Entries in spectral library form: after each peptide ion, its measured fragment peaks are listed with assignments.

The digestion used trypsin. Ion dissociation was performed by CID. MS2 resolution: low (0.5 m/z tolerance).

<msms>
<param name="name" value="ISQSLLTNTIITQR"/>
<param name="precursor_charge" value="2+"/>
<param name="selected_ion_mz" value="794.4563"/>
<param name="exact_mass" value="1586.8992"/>
<m_z>303.21 398.18 404.25 501.44 511.30 517.38 518.42 529.30 577.15 612.40 624.38 630.49 642.58 645.05 676.87 685.73 686.69 687.64 694.38 695.32 707.47 725.52 729.15 731.53 743.69 744.65 763.89 768.24 771.64 776.42 777.15 782.28 784.70 785.65 827.66 828.62 845.58 846.65 857.63 928.69 929.62 940.61 946.66 947.62 958.66 1041.74 1042.71 1043.73 1053.65 1054.68 1059.73 1060.79 1071.63 1166.78 1167.74 1172.82 1173.93 1184.05 1184.79 1185.80 1259.86 1260.99 1288.90 1289.81</m_z>
<intensity>98 98 810 87 202 773 94 244 75 164 138 297 244 336 86 201 391 62 109 131 114 175 132 205 161 166 66 124 71 390 483 61 307 230 79 122 475 135 119 157 187 84 998 324 80 167 195 61 383 213 1000 339 258 302 276 102 59 78 410 231 194 62 137 69</intensity>
<ann>"y2" "" "y3" "a5" "b5-H2O" "y4" "y4 iso1" "b5" "" "y5-H2O" "b6-H2O" "y5" "b6" "" "" "" "" "" "" "" "" "b7-H2O" "" "y6" "" "" "" "" "" "" "" "" "" "" "y7-H2O" "" "y7" "y7 iso1" "b8" "" "y8-NH3" "b9-H2O" "y8" "y8 iso1" "b9" "y9-H2O" "y9-NH3" "" "b10-H2O" "" "y9" "y9 iso1" "b10" "b11-H2O" "" "y10" "y10 iso1" "" "b11" "b11 iso1" "y11" "y11 iso1" "" ""</ann>
</msms>
Confidence: very strong

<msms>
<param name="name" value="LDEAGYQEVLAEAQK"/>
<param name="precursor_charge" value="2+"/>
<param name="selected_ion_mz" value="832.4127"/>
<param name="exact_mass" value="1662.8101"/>
<m_z>346.23 429.24 457.34 475.22 476.21 546.37 547.37 587.40 604.34 631.35 649.33 659.42 660.38 686.47 709.86 718.68 725.90 758.48 759.39 774.46 775.76 777.41 796.82 803.46 814.62 815.44 818.19 823.62 873.46 887.56 888.67 906.52 907.38 944.62 962.55 987.65 988.55 998.69 1005.42 1006.45 1015.60 1016.58 1017.61 1033.58 1061.64 1076.61 1091.62 1100.60 1118.62 1119.67 1178.59 1179.61 1189.60 1190.69 1235.68 1236.65 1306.82 1307.85 1318.65 1319.68 1348.81 1389.60 1517.78 1518.78</m_z>
<intensity>262 146 96 498 138 816 217 103 163 140 244 961 399 112 112 331 134 474 195 131 115 363 96 102 300 271 137 450 134 751 351 220 124 179 113 122 128 104 451 233 910 489 149 97 125 122 156 118 535 240 255 185 407 262 1000 682 268 138 297 175 104 119 199 128</intensity>
<ann>"y3" "b4" "y4-H2O" "y4" "y4 iso1" "y5" "y5 iso1" "" "" "b6-H2O" "b6" "y6" "y6 iso1" "" "" "y13(2+)" "" "y7" "" "" "" "b7" "" "" "" "" "" "p-H2O(2+)" "" "y8" "y8 iso1" "b8" "b8 iso1" "" "" "" "b9-NH3" "" "b9" "b9 iso1" "y9" "y9 iso1" "" "" "" "" "" "b10-H2O" "b10" "b10 iso1" "y10" "y10 iso1" "b11" "b11 iso1" "y11" "y11 iso1" "y12" "y12 iso1" "b12" "b12 iso1" "" "b13" "b14" "b14 iso1"</ann>
</msms>
Confidence: very strong